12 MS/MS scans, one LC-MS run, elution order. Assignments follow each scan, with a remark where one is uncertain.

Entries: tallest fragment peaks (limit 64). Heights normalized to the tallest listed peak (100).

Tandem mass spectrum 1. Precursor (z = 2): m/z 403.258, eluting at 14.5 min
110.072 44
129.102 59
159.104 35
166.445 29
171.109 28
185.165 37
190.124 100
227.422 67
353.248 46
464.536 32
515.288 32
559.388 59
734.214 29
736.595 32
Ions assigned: no ion series assigned
Putative peptide: unidentified
Measured neutral mass: 804.501 Da

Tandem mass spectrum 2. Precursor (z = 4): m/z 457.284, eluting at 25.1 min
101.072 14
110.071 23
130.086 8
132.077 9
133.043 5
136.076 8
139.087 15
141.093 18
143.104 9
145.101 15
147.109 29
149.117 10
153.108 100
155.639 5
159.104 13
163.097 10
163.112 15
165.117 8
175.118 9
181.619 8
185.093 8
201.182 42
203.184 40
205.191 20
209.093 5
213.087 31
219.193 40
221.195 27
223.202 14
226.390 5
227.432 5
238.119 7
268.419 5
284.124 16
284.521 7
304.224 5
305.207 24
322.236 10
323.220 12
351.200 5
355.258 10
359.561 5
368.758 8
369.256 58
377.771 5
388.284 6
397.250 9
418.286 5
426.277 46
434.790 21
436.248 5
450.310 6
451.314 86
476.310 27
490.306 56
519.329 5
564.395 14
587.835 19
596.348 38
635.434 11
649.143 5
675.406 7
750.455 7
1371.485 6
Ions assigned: 284.124 -> PDA internal | 305.207 -> intact tag | 369.256 -> b1++ | 426.277 -> b2++ | 451.314 -> y1+ | 490.306 -> b3++ | 564.395 -> y2+ | 587.835 -> b5-NH3++ | 596.348 -> b5++ | 635.434 -> y3+ | 750.455 -> y4+
Putative peptide: [+304.2054]-K[+304.2054]NQPDALK[+304.2054] [98%]
Molecular formula: C60[13C]21H140N21[15N]3O22
Measured neutral mass: 1825.107 Da

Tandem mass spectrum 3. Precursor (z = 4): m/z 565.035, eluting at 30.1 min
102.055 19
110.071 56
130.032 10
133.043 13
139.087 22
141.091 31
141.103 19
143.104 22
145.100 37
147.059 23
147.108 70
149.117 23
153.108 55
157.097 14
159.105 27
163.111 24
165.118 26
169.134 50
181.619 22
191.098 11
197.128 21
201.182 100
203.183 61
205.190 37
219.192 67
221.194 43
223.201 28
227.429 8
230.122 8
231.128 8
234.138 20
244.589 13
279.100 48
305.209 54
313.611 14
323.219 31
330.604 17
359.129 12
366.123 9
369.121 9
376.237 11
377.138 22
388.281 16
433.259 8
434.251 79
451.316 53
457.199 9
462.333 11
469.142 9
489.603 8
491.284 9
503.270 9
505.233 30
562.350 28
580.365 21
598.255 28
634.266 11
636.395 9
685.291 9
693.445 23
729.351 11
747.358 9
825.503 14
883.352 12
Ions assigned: no ion series assigned
Putative peptide: unidentified
Measured neutral mass: 2256.111 Da

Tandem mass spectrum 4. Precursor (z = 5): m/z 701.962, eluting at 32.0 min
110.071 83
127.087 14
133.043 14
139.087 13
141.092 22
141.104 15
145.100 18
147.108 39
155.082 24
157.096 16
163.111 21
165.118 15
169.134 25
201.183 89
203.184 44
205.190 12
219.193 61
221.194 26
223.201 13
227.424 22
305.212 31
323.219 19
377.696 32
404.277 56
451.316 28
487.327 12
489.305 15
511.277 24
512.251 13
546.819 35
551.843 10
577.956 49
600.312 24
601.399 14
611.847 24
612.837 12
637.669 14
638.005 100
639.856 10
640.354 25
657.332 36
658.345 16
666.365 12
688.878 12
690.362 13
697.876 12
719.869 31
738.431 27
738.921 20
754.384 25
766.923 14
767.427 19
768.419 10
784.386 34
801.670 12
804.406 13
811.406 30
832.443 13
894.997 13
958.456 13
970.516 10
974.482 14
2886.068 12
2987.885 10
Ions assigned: no ion series assigned
Putative peptide: unidentified
Measured neutral mass: 3504.774 Da

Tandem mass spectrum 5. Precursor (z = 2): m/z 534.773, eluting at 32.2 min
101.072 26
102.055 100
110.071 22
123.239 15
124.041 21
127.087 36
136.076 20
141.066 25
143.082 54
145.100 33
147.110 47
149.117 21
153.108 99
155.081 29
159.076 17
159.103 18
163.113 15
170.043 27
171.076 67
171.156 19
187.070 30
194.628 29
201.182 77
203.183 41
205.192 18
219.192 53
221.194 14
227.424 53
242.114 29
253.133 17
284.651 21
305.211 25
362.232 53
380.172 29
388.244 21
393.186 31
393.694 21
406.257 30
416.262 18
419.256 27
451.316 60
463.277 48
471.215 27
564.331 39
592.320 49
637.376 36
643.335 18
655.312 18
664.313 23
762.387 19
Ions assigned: no ion series assigned
Putative peptide: unassigned
Measured neutral mass: 1067.531 Da

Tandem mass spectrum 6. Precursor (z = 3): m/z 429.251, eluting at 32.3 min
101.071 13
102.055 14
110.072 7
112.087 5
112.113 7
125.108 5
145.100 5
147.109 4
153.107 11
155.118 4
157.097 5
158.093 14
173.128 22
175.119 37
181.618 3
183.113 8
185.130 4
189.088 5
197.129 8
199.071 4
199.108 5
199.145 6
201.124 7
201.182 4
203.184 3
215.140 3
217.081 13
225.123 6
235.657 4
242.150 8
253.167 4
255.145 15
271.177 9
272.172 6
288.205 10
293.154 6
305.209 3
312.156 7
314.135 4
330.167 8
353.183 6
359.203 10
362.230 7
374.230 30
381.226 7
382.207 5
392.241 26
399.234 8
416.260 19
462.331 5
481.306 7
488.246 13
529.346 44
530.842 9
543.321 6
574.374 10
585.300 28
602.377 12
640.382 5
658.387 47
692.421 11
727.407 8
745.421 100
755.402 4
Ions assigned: 102.055 -> E immonium | 112.087 -> R-NH3 immonium | 158.093 -> y1-NH3+ | 175.119 -> y1+ | 255.145 -> y2-NH3+ | 272.172 -> y2+ | 293.154 -> y5++ | 314.135 -> PES internal | 359.203 -> y3+ | 392.241 -> b1+ | 399.234 -> y7++ | 488.246 -> y4+ | 585.300 -> y5+ | 602.377 -> b3+
Putative peptide: [+304.2054]-SPLVPESPR [99%]
Molecular formula: C50[13C]7H96N15[15N]O17
Measured neutral mass: 1284.731 Da

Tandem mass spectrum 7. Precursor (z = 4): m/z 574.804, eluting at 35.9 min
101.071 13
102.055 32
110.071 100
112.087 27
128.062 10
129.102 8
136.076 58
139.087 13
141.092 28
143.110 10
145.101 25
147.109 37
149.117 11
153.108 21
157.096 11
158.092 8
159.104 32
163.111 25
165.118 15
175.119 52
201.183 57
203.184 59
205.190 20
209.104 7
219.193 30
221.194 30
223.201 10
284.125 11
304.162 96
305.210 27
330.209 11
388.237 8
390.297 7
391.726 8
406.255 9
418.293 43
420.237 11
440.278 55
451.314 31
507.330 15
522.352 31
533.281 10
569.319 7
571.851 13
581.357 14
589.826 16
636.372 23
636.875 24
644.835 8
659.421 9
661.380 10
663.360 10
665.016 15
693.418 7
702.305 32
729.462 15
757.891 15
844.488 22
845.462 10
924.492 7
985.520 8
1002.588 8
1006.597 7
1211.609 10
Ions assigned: 102.055 -> E immonium | 112.087 -> R-NH3 immonium | 136.076 -> Y immonium | 158.092 -> y1-NH3+ | 175.119 -> y1+ | 284.125 -> PEG internal | 304.162 -> y2+ | 305.210 -> intact tag | 391.726 -> b4++ | 406.255 -> b1+ | 533.281 -> b7++ | 569.319 -> b2+ | 589.826 -> b8++ | 644.835 -> y11++ | 663.360 -> b9++ | 665.016 -> b15+++ | 702.305 -> y6+ | 757.891 -> y13++
Putative peptide: [+304.2054]-TYGRPEGLFLRPGEDER [98%]
Molecular formula: C94[13C]7H158N29[15N]O31
Measured neutral mass: 2295.187 Da

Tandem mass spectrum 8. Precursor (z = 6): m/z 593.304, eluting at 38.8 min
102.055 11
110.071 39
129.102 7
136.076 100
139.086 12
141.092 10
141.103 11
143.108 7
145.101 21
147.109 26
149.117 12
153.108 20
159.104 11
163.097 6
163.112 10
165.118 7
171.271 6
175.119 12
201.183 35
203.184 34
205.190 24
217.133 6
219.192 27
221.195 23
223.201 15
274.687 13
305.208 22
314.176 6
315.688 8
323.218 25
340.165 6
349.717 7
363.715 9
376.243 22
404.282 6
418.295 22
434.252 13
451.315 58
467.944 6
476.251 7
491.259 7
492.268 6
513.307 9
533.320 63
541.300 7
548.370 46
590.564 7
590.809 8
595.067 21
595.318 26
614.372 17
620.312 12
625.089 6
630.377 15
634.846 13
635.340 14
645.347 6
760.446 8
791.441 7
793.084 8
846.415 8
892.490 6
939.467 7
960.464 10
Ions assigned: no ion series assigned
Putative peptide: no reliable match
Measured neutral mass: 3553.780 Da

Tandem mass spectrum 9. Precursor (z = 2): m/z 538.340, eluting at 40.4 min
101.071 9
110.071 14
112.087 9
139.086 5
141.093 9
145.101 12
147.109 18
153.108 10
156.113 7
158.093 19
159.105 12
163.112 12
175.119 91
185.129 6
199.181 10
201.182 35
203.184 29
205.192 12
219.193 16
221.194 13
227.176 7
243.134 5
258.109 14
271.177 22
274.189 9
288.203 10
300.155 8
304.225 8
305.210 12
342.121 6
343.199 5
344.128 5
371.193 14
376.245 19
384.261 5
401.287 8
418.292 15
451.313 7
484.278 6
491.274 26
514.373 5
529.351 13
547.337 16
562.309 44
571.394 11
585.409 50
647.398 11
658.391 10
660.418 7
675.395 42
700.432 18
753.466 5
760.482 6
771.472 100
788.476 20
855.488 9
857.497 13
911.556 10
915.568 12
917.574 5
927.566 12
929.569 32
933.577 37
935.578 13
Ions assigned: 112.087 -> R-NH3 immonium | 158.093 -> y1-NH3+ | 175.119 -> y1+ | 271.177 -> y2-NH3+ | 288.203 -> y2+ | 300.155 -> EGL internal | 305.210 -> intact tag | 376.245 -> b1+ | 384.261 -> y3-NH3+ | 401.287 -> y3+ | 514.373 -> y4+ | 562.309 -> b3+ | 571.394 -> y5+ | 647.398 -> a4+ | 675.395 -> b4+ | 700.432 -> y6+ | 760.482 -> a5+ | 788.476 -> b5+
Putative peptide: [+304.2054]-AEGLLLR [60%] or [+304.2054]-LEGALLR [25%]
Measured neutral mass: 1074.665 Da

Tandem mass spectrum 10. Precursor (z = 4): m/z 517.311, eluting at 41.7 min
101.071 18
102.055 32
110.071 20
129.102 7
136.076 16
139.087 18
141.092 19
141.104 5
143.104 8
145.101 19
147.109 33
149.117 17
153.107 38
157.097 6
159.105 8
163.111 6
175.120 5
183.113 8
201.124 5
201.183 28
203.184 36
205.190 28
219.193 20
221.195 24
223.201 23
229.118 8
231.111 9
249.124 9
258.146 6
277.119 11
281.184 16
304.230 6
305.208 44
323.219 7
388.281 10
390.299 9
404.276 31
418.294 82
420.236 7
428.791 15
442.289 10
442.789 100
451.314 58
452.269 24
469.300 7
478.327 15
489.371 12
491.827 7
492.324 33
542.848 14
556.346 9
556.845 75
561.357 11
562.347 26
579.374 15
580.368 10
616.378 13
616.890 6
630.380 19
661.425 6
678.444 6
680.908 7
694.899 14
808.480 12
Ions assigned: 101.071 -> Q immonium | 102.055 -> E immonium | 305.208 -> intact tag | 442.789 -> b2++ | 451.314 -> y1+ | 492.324 -> b3++ | 556.845 -> b4++ | 561.357 -> y2-H2O+ | 562.347 -> y2-NH3+ | 579.374 -> y2+ | 630.380 -> b5++ | 678.444 -> y3+ | 694.899 -> b6++ | 808.480 -> K[+304.2054]VEF internal
Putative peptide: [+304.2054]-FK[+304.2054]VEFEVQK[+304.2054] [95%]
Molecular formula: C76[13C]21H156N21[15N]3O24
Measured neutral mass: 2065.215 Da

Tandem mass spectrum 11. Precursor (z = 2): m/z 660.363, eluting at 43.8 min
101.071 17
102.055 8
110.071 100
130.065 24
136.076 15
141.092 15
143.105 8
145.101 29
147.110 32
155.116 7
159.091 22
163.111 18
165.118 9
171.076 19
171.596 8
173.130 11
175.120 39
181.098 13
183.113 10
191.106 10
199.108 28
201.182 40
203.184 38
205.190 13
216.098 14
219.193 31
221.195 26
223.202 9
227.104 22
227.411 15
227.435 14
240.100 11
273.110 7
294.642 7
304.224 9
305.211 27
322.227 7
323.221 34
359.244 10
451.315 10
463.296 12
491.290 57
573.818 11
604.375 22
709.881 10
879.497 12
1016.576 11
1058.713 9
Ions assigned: no ion series assigned
Putative peptide: unidentified
Measured neutral mass: 1318.711 Da

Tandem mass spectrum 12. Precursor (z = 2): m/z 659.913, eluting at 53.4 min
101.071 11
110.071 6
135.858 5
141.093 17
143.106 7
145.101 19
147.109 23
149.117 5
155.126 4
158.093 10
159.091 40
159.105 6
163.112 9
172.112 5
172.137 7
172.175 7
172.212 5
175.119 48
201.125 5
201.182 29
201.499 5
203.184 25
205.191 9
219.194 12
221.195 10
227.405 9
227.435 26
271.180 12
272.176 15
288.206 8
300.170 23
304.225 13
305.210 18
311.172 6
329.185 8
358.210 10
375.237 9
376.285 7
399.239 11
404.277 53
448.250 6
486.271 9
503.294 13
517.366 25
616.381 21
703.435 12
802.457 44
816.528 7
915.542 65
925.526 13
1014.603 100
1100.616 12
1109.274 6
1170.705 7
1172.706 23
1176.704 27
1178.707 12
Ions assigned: 101.071 -> Q immonium | 158.093 -> y1-NH3+ | 159.091 -> W immonium | 175.119 -> y1+ | 201.125 -> SI internal | 271.180 -> y2-NH3+ | 272.176 -> IW-CO internal | 288.206 -> y2+ | 300.170 -> IW internal | 305.210 -> intact tag | 311.172 -> LQS-H2O internal | 329.185 -> LQS internal | 358.210 -> y3-NH3+ | 375.237 -> y3+ | 376.285 -> a1+ | 404.277 -> b1+ | 486.271 -> y4-NH3+ | 503.294 -> y4+ | 517.366 -> b2+ | 616.381 -> y5+ | 802.457 -> y6+ | 816.528 -> b4+ | 915.542 -> y7+ | 1014.603 -> b6-NH3+
Putative peptide: [+304.2054]-VIWLQSIR [98%]
Molecular formula: C55[13C]7H103N16[15N]O14
Measured neutral mass: 1317.811 Da

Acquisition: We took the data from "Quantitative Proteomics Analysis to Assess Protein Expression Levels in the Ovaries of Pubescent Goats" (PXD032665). organism=Capra hircus. Conditions of this sample: strain: Anhui white goat; material: ovary; itraq mix: prepubertal and pubertal ovaries. The proteins had been digested by trypsin. Instrument | Q Exactive HF.